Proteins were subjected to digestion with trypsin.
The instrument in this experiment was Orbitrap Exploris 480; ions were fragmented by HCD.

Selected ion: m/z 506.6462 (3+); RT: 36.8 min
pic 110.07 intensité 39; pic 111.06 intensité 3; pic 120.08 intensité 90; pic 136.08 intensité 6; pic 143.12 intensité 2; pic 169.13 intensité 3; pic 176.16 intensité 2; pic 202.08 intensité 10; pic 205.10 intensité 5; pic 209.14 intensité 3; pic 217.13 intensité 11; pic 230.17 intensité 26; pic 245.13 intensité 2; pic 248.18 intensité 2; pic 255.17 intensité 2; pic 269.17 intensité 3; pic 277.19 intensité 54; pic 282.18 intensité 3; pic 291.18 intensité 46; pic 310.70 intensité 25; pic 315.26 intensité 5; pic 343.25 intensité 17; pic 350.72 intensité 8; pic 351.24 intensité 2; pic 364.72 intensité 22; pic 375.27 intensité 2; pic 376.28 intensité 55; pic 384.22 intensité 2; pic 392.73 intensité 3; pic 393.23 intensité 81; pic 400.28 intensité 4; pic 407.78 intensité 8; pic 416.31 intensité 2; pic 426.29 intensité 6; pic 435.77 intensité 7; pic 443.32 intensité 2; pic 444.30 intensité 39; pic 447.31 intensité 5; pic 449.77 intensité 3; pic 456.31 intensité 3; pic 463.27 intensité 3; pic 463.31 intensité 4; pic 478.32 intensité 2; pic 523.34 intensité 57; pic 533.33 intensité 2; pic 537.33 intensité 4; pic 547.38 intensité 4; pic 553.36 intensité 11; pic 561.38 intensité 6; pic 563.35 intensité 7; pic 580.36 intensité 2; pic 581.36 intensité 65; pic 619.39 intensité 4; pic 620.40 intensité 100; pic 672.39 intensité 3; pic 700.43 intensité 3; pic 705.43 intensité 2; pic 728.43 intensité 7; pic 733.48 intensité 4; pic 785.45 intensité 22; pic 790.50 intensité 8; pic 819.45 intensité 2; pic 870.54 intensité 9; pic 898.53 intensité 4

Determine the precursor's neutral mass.
Evaluating 3 × (m/z − 1.00728) gives 1516.917 Da.

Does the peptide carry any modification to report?
Yes, a TMT 6/10/11-plex tag on the N-terminus and a TMT 6/10/11-plex tag on K9.

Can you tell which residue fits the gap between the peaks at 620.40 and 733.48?
Observed 113.08, residue mass 113.08, matched to leucine or isoleucine (L/I).

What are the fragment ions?
376.28 → y1
523.34 → y2
620.40 → y3
310.70 → y3++
733.48 → y4
790.50 → y5
343.25 → b1
444.30 → b2
581.36 → b3
291.18 → b3++
728.43 → b4
364.72 → b4++
785.45 → b5
393.23 → b5++
898.53 → b6
449.77 → b6++
426.29 → b2-H2O
563.35 → b3-H2O
282.18 → b3-H2O++
384.22 → b5-H2O++
315.26 → a1
416.31 → a2
553.36 → a3
700.43 → a4
870.54 → a6
205.10 → int(FG)
217.13 → int(PF-CO)
245.13 → int(PF)
110.07 → imm H
120.08 → imm F
230.17 → whole tag

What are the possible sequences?
(tmt)-LTHFGLPFK(tmt)
Posterior probability: 99%
Other contenders: none close

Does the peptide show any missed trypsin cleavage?
No.

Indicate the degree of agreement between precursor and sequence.
Calculated m/z 506.6463 implies an error of -0.3 ppm.